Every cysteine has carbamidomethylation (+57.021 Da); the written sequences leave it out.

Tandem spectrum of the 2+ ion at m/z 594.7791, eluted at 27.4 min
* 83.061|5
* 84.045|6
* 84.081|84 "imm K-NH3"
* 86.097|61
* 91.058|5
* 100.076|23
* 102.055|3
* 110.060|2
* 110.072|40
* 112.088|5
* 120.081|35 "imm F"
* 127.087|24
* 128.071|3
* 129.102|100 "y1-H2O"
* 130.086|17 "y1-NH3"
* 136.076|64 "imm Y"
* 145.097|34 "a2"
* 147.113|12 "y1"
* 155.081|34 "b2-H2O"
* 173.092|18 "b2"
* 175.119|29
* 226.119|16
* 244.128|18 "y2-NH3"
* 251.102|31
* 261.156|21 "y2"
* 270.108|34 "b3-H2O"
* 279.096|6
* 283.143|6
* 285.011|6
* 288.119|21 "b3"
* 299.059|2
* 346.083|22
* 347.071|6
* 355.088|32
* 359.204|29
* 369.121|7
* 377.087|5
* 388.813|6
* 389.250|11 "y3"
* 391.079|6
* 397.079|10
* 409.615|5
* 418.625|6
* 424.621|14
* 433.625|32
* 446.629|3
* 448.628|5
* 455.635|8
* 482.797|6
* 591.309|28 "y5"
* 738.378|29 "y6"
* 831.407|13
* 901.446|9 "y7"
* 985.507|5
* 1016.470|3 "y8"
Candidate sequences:
1) ATDYFSDKNK: firm
Modified residues: none
Theoretical neutral mass: 1187.5459 Da
Matched intensity: 54%
Cleavages seen: 7 of 9
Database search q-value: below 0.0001
Source protein: Cysteine-rich receptor-like protein kinase 3 (CRK3, Q9CAL2)
Residues: 319-328
Protein's organism: Arabidopsis thaliana
Stretches of unproven order: A1-T2, S6-D7

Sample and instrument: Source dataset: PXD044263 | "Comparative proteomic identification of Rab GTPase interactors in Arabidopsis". Taxon: Arabidopsis thaliana. Recorded for this sample: strain: Col-0; material: roots; treatment: naphthyl acetic acid; dose: 5 µM; time: 3 days after treatment (17 days growth); medium: 0.3x Murashige and Skoog, 1% sucrose, liquid; extract: anti-GFP co-immunoprecipitation of crosslinked microsomes. The proteins were cleaved with trypsin. The mass spectrometer used for acquisition was Q Exactive.